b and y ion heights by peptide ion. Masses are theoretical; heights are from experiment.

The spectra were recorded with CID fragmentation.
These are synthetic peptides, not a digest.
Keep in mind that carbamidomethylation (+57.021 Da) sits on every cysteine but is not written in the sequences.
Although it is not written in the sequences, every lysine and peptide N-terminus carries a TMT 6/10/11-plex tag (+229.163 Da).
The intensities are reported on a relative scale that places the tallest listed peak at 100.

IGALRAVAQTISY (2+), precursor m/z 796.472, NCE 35
1) 269.113 -> I=4 = y2
2) 343.254 -> I=6 = b1
3) 400.276 -> I=2 = b2
4) 455.805 -> I=4 = b7^2+
5) 471.313 -> I=4 = b3
6) 483.245 -> I=3 = y4
7) 491.324 -> I=3 = b8^2+
8) 555.353 -> I=29 = b9^2+
9) 584.397 -> I=33 = b4
10) 596.838 -> I=34 = y11^2+
11) 605.877 -> I=99 = b10^2+
12) 662.419 -> I=100 = b11^2+
13) 682.341 -> I=2 = y6
14) 705.935 -> I=92 = b12^2+
15) 740.498 -> I=4 = b5
16) 781.409 -> I=1 = y7
17) 811.535 -> I=2 = b6
18) 910.604 -> I=13 = b7
19) 981.641 -> I=11 = b8
20) 1008.547 -> I=3 = y9
21) 1109.699 -> I=15 = b9
22) 1121.631 -> I=4 = y10
23) 1192.668 -> I=5 = y11
24) 1210.747 -> I=13 = b10
25) 1249.690 -> I=21 = y12
26) 1323.831 -> I=6 = b11

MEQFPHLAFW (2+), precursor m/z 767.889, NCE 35
1) 352.166 -> I=2 = y2
2) 490.253 -> I=4 = b2
3) 500.250 -> I=57 = b6^2+
4) 536.287 -> I=1 = y4
5) 556.792 -> I=43 = b7^2+
6) 592.310 -> I=100 = b8^2+
7) 618.312 -> I=14 = b3
8) 665.844 -> I=61 = b9^2+
9) 673.346 -> I=1 = y5
10) 862.433 -> I=2 = b5
11) 999.492 -> I=8 = b6
12) 1112.576 -> I=2 = b7
13) 1183.613 -> I=2 = b8

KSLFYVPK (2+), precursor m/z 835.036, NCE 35
1) 376.276 -> I=11 = y1
2) 467.810 -> I=6 = b4^2+
3) 473.328 -> I=100 = y2
4) 549.342 -> I=14 = b5^2+
5) 572.397 -> I=8 = y3
6) 587.428 -> I=15 = b1
7) 598.876 -> I=11 = b6^2+
8) 647.402 -> I=1 = b7^2+
9) 674.460 -> I=7 = b2
10) 735.460 -> I=7 = y4
11) 787.544 -> I=10 = b3
12) 882.529 -> I=7 = y5
13) 934.613 -> I=19 = b4
14) 995.613 -> I=4 = y6
15) 1082.645 -> I=11 = y7
16) 1097.676 -> I=49 = b5
17) 1196.744 -> I=77 = b6

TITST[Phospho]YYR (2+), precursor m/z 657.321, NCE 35
1) 331.218 -> I=8 = b1
2) 338.182 -> I=13 = y2
3) 385.149 -> I=1 = y5^2+
4) 444.302 -> I=11 = b2
5) 492.215 -> I=2 = y7^2+
6) 501.246 -> I=100 = y3
7) 545.350 -> I=9 = b3
8) 632.382 -> I=13 = b4
9) 682.260 -> I=2 = y4
10) 769.292 -> I=3 = y5
11) 813.396 -> I=3 = b5
12) 870.339 -> I=6 = y6
13) 976.459 -> I=2 = b6
14) 983.423 -> I=3 = y7
15) 1139.522 -> I=13 = b7

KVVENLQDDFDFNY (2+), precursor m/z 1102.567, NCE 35
1) 587.428 -> I=7 = b1
2) 635.400 -> I=9 = b7^2+
3) 686.497 -> I=6 = b2
4) 692.914 -> I=21 = b8^2+
5) 750.427 -> I=36 = b9^2+
6) 785.565 -> I=8 = b3
7) 823.961 -> I=15 = b10^2+
8) 881.475 -> I=100 = b11^2+
9) 914.608 -> I=12 = b4
10) 955.009 -> I=27 = b12^2+
11) 1012.030 -> I=73 = b13^2+
12) 1028.651 -> I=10 = b5
13) 1063.400 -> I=1 = y8
14) 1141.734 -> I=9 = b6
15) 1269.793 -> I=10 = b7
16) 1384.820 -> I=9 = b8
17) 1499.847 -> I=6 = b9
18) 1646.915 -> I=2 = b10
19) 1761.942 -> I=2 = b11